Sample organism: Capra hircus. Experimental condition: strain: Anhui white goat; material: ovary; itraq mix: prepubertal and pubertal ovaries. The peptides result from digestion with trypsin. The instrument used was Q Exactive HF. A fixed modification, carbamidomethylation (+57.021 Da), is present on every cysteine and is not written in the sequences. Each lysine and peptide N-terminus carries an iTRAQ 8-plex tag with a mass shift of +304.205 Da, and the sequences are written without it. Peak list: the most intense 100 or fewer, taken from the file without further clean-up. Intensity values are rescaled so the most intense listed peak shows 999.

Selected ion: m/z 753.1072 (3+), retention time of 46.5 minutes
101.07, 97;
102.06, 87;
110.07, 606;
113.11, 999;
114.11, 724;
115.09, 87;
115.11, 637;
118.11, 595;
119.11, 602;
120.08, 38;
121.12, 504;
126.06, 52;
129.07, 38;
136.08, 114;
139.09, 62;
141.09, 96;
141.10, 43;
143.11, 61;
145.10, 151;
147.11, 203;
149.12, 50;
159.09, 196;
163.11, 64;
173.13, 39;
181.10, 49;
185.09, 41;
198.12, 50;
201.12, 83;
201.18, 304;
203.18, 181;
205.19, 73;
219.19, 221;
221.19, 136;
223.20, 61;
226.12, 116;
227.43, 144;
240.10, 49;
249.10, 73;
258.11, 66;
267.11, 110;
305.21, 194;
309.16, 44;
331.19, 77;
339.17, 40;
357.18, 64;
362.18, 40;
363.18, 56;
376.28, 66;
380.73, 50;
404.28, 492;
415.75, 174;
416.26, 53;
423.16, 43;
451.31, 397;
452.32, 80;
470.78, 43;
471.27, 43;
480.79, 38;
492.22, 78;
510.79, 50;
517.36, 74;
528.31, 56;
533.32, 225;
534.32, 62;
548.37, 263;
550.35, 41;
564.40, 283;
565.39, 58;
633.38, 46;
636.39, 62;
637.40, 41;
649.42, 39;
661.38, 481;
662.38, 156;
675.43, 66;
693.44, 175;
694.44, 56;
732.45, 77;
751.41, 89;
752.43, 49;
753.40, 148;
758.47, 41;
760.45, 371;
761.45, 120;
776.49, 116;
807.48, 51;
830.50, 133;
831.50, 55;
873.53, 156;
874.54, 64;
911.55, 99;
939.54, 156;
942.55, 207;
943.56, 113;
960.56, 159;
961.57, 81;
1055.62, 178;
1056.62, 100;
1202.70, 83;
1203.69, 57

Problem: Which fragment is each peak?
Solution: 101.07 immonium Q | 102.06 immonium E | 110.07 immonium H | 113.11 reporter | 114.11 reporter | 115.11 reporter | 118.11 reporter | 119.11 reporter | 121.12 reporter | 173.13 internal LS-28 | 198.12 internal PQ-28 | 201.12 internal LS | 226.12 internal PQ | 240.10 internal EQ-18 | 249.10 internal HE-18 | 258.11 internal EQ | 267.11 internal HE | 339.17 internal EQV-18 | 357.18 internal EQV | 376.28 a1 | 404.28 b1 | 415.75 y4^2 | 416.26 y4^2 13C | 451.31 y1 | 452.32 y1 13C | 470.78 y5-18^2 | 471.27 y5-17^2 | 492.22 internal EPQH | 528.31 y6^2 | 533.32 b2 | 534.32 b2 13C | 564.40 y2 | 633.38 a3 | 661.38 b3 | 662.38 b3 13C | 675.43 y3-18 | 693.44 y3 | 694.44 y3 13C | 732.45 a4 | 760.45 b4 | 761.45 b4 13C | 830.50 y4 | 831.50 y4 13C | 873.53 b5 | 874.54 b5 13C | 942.55 b6-18 | 943.56 b6-18 13C | 960.56 b6 | 961.57 b6 13C | 1055.62 y6 | 1056.62 y6 13C | 1202.70 b8

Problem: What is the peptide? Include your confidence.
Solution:
- VEQVLSLEPQHELK | 99%

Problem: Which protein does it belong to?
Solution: VAMP associated protein B and C (VAPB, A0A452FTL9), residues 4 to 17.